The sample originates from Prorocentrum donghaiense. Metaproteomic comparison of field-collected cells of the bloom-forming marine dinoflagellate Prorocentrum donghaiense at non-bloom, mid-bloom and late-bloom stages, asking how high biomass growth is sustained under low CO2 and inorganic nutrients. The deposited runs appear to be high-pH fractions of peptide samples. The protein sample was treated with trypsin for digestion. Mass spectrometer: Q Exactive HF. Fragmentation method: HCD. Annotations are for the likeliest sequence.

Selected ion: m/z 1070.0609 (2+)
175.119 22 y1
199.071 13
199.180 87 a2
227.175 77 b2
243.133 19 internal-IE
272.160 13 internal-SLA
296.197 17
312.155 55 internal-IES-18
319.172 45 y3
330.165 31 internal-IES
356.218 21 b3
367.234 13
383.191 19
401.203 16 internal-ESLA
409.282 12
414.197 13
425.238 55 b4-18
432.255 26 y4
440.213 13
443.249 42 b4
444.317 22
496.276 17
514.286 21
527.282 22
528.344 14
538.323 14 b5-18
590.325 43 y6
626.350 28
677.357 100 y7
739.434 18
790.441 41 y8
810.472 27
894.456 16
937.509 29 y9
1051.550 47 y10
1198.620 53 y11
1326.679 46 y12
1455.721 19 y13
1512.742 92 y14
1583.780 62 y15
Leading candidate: LIESLAGEQFNFISGTLGSR [firm]
Modified residues: none; Formula: C95H151N25O31; Theoretical neutral mass: 2138.1008 Da; Protein: Dynamin GTPase domain-containing protein (PCOR1329_LOCUS66098, A0ABN9WGH1)